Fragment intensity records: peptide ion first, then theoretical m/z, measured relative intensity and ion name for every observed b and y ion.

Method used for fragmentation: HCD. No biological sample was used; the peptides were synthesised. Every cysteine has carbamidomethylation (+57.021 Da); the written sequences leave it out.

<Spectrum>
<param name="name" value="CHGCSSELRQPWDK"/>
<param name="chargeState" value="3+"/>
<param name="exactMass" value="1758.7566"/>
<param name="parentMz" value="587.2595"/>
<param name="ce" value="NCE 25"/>
<peak_mz>818.256 807.333 800.370 749.819 731.841 703.330 623.315 608.253 471.761 355.118 298.097 262.140 147.113</peak_mz>
<rel_int>0.085 0.252 0.045 0.121 1.000 0.089 0.021 0.118 0.302 0.028 0.343 0.097 0.185</rel_int>
<annotation>"b7" "b13(2+)" "y13(2+)" "b12(2+)" "y12(2+)" "y11(2+)" "y10(2+)" "b10(2+)" "y7(2+)" "b3" "b2" "y2" "y1"</annotation>
</Spectrum>

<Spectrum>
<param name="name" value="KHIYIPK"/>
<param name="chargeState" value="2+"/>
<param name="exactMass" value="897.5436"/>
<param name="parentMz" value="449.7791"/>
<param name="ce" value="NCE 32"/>
<peak_mz>770.456 655.393 633.397 542.309 520.313 385.732 379.245 357.250 266.161 244.166 147.113</peak_mz>
<rel_int>0.143 0.283 0.104 0.162 0.059 0.407 0.122 0.037 0.097 1.000 0.374</rel_int>
<annotation>"y6" "b5" "y5" "b4" "y4" "y6(2+)" "b3" "y3" "b2" "y2" "y1"</annotation>
</Spectrum>

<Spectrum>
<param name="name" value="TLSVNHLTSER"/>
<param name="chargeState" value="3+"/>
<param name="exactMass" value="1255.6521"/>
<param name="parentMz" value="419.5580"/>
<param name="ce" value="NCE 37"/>
<peak_mz>1042.528 955.496 856.427 742.384 605.325 521.767 492.241 428.717 391.194 371.696 304.162 302.171 215.139 175.119</peak_mz>
<rel_int>0.015 0.015 0.366 0.327 0.932 0.061 1.000 0.109 0.172 0.294 0.043 0.013 0.153 0.499</rel_int>
<annotation>"y9" "y8" "y7" "y6" "y5" "y9(2+)" "y4" "y7(2+)" "y3" "y6(2+)" "y2" "b3" "b2" "y1"</annotation>
</Spectrum>

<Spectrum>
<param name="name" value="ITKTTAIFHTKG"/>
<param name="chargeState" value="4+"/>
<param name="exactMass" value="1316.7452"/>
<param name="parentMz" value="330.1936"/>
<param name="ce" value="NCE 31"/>
<peak_mz>874.478 773.430 702.393 589.309 442.241 437.743 402.228 305.182 295.158 221.624 204.134</peak_mz>
<rel_int>0.214 0.511 0.411 0.889 1.000 0.165 0.108 0.719 0.226 0.224 0.521</rel_int>
<annotation>"y8" "y7" "y6" "y5" "y4" "y8(2+)" "y11(3+)" "y3" "y5(2+)" "y4(2+)" "y2"</annotation>
</Spectrum>

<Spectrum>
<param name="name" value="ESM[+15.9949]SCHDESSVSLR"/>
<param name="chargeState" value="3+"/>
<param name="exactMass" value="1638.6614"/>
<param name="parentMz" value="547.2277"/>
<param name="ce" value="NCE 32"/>
<peak_mz>892.437 777.410 712.301 648.367 638.783 595.267 561.336 515.252 474.303 375.235 288.203 217.082 175.119</peak_mz>
<rel_int>0.530 0.493 0.318 0.688 0.852 0.357 0.694 0.781 0.426 1.000 0.083 0.157 0.798</rel_int>
<annotation>"y8" "y7" "y12(2+)" "y6" "y11(2+)" "y10(2+)" "y5" "y9(2+)" "y4" "y3" "y2" "b2" "y1"</annotation>
</Spectrum>

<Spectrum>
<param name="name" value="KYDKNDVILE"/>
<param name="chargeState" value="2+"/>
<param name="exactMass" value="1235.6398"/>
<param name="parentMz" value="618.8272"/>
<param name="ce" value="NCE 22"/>
<peak_mz>1108.552 1089.594 976.510 945.489 863.426 830.462 764.357 702.367 649.330 588.324 545.301 535.287 488.759 473.297 432.217 407.193 382.682 374.229 292.166 261.145 148.060</peak_mz>
<rel_int>0.080 0.035 0.320 0.027 0.080 0.010 0.024 0.004 0.007 0.003 1.000 0.022 0.466 0.019 0.038 0.043 0.007 0.065 0.035 0.652 0.097</rel_int>
<annotation>"y9" "b9" "b8" "y8" "b7" "y7" "b6" "y6" "b5" "y5" "b9(2+)" "b4" "b8(2+)" "y4" "b7(2+)" "b3" "b6(2+)" "y3" "b2" "y2" "y1"</annotation>
</Spectrum>

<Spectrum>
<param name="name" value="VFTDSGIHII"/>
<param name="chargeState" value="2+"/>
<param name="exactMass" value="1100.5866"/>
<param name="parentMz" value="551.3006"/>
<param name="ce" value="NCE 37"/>
<peak_mz>1002.525 855.457 754.409 639.382 552.350 382.245 247.144 245.186 132.102</peak_mz>
<rel_int>0.104 0.444 0.178 0.332 0.124 1.000 0.319 0.173 0.064</rel_int>
<annotation>"y9" "y8" "y7" "y6" "y5" "y3" "b2" "y2" "y1"</annotation>
</Spectrum>

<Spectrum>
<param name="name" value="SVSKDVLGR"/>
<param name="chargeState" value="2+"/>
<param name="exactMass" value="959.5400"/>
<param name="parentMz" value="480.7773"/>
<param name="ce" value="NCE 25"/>
<peak_mz>786.436 774.447 729.414 687.415 616.330 559.320 517.262 444.293 437.261 402.235 387.727 345.224 344.211 274.140 232.140 187.108 175.119</peak_mz>
<rel_int>0.008 0.669 0.022 0.137 0.022 0.441 0.064 0.137 0.096 0.018 1.000 0.074 0.095 0.058 0.053 0.268 0.029</rel_int>
<annotation>"b8" "y7" "b7" "y6" "b6" "y5" "b5" "y4" "y8(2+)" "b4" "y7(2+)" "y3" "y6(2+)" "b3" "y2" "b2" "y1"</annotation>
</Spectrum>

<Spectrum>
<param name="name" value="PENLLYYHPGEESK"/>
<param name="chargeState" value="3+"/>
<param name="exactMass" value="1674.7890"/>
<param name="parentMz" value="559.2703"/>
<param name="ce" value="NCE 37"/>
<peak_mz>1335.658 1222.574 1109.490 1030.499 946.427 893.440 783.363 765.349 730.377 668.333 646.304 611.791 567.314 555.249 549.251 492.230 473.717 454.230 392.185 363.187 341.146 323.656 234.145 227.103 147.113</peak_mz>
<rel_int>0.005 0.069 0.133 0.004 0.086 0.006 0.118 0.078 0.051 0.006 1.000 0.029 0.080 0.031 0.164 0.038 0.014 0.132 0.034 0.058 0.286 0.052 0.199 0.230 0.085</rel_int>
<annotation>"y11" "y10" "y9" "b8" "y8" "b7" "y7" "b13(2+)" "b6" "y11(2+)" "y6" "y10(2+)" "b5" "y9(2+)" "y5" "y4" "y8(2+)" "b4" "y7(2+)" "y3" "b3" "y6(2+)" "y2" "b2" "y1"</annotation>
</Spectrum>

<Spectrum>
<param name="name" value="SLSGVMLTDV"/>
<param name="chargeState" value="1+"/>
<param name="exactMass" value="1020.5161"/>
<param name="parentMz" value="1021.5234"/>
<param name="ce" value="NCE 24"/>
<peak_mz>904.444 821.407 789.417 734.375 688.370 578.285 575.286 447.245 444.245 334.161</peak_mz>
<rel_int>0.668 0.272 0.670 0.079 1.000 0.576 0.672 0.139 0.260 0.133</rel_int>
<annotation>"b9" "y8" "b8" "y7" "b7" "y5" "b6" "y4" "b5" "y3"</annotation>
</Spectrum>

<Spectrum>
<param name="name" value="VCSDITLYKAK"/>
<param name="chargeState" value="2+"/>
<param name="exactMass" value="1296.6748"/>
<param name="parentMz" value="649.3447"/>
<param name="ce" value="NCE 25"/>
<peak_mz>1198.614 1151.577 1080.539 1038.583 952.444 951.551 836.524 789.381 723.440 676.297 622.392 599.810 576.292 575.249 519.795 509.308 462.165 347.138 346.245 260.106 218.150 147.113</peak_mz>
<rel_int>0.112 0.048 0.010 1.000 0.027 0.170 0.145 0.033 0.326 0.020 0.079 0.829 0.010 0.063 0.040 0.136 0.130 0.061 0.105 0.602 0.100 0.067</rel_int>
<annotation>"y10" "b10" "b9" "y9" "b8" "y8" "y7" "b7" "y6" "b6" "y5" "y10(2+)" "b10(2+)" "b5" "y9(2+)" "y4" "b4" "b3" "y3" "b2" "y2" "y1"</annotation>
</Spectrum>